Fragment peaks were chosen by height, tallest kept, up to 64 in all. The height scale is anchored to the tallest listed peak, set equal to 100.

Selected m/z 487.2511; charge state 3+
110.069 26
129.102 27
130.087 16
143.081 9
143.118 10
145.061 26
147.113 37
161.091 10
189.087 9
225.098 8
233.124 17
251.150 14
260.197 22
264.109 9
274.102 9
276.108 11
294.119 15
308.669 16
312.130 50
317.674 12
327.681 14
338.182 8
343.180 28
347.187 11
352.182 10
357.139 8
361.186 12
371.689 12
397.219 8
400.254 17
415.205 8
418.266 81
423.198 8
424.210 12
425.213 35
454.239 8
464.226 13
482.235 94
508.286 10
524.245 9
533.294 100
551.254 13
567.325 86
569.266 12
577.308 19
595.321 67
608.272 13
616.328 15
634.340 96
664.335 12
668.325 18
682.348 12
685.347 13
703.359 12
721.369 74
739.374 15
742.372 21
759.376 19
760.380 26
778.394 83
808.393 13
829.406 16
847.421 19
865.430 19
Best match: SSHLGLSGSTDGTIK
Confidence in the match: 0.99
Modified residues: none | Molecular formula: C60H102N18O24 | Calculated monoisotopic mass: 1458.7314 Da | Precursor error: +0.0 ppm | Intensity explained: 81% | Bond coverage: 11 of 14 | From protein: CDC40 protein (SMACR_05867, A0A8S8ZI79) | Location: 312-326 | Measured neutral mass: 1458.731 Da
Peak assignments: 533.294 [y5]; 634.340 [y6]; 482.235 [b5]; 567.325 [a6]; 778.394 [y8]; 418.266 [y4]; 721.369 [y7]; 595.321 [b6]; 312.130 [b3]; 147.113 [y1]; 425.213 [b4]; 129.102 [y1-H2O]; 145.061 [internal SG]; 110.069 [Imm-H]; 760.380 [y8-H2O]; 260.197 [y2]; 577.308 [b6-H2O]; 847.421 [y9-H2O]; 865.430 [y9]; 400.254 [y4-H2O]; 130.087 [y1-NH3]; 308.669 [y6-H2O 2+]; 739.374 [b8]; 294.119 [b3-H2O]; 616.328 [y6-H2O]; 251.150 [internal HL]; 464.226 [b10 2+]; 808.393 [b9-H2O]; 424.210 [y9-H2O 2+]; 664.335 [b7-H2O]; 361.186 [y7 2+]; 682.348 [b7]; 317.674 [y6 2+]; 703.359 [y7-H2O]; 352.182 [y7-H2O 2+]; 161.091 [internal ST-CO]; 189.087 [internal ST]; 274.102 [internal TDG]; 397.219 [a4]; 225.098 [internal SH]; 338.182 [internal SHL]; 454.239 [a5]

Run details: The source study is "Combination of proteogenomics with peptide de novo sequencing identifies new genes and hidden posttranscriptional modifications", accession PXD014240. Sample: Sordaria macrospora. Sample details: strain: R19027 (wild type); genotype: wild type; genome: PRJNA391581; material: mycelium; time: 7 days; medium: BMM liquid medium; method: trypsin digestion, pH 8. The digesting enzyme was trypsin.